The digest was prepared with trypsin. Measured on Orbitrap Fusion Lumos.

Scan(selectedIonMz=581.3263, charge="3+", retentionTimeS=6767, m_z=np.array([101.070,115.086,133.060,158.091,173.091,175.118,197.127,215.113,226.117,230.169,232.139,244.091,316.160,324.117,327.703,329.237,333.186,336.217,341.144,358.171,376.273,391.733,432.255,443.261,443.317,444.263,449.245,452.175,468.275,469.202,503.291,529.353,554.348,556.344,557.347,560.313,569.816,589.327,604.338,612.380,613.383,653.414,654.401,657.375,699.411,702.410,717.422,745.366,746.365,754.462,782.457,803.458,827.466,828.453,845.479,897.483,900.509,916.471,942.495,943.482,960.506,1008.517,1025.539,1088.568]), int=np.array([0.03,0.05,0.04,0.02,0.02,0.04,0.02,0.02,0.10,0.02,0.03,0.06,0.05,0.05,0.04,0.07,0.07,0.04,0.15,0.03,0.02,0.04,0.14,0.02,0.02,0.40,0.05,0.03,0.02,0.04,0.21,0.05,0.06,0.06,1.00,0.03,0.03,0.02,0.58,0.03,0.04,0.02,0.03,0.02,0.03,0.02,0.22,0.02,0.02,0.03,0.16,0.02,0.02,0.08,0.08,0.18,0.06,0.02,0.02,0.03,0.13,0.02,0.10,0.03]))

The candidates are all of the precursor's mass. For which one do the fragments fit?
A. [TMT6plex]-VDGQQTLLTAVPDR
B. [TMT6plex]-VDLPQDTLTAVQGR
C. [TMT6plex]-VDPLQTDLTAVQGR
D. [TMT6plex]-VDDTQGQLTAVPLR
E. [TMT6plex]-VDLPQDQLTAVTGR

Selected: E, [TMT6plex]-VDLPQDQLTAVTGR. b and y ions matched to peaks: 3 for A, 11 for B, 8 for C, 3 for D and 17 for E.

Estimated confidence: 0.99
Annotation:
  175.118 y_1
  232.139 y_2
  333.186 y_3
  432.255 y_4
  503.291 y_5
  604.338 y_6
  717.422 y_7
  845.479 y_8
  960.506 y_9
  1088.568 y_10
  329.237 b_1
  444.263 b_2
  557.347 b_3
  654.401 b_4
  782.457 b_5
  897.483 b_6
  1025.539 b_7
  158.091 y_1-NH3
  215.113 y_2-NH3
  316.160 y_3-NH3
  699.411 y_7-H2O
  827.466 y_8-H2O
  828.453 y_8-NH3
  942.495 y_9-H2O
  943.482 y_9-NH3
  1008.517 b_7-NH3
  529.353 a_3
  754.462 a_5
  173.091 TA internal
  226.117 PQ internal
  244.091 QD internal
  341.144 PQD internal
  469.202 PQDQ internal
  101.070 imm(Q)
  230.169 whole tag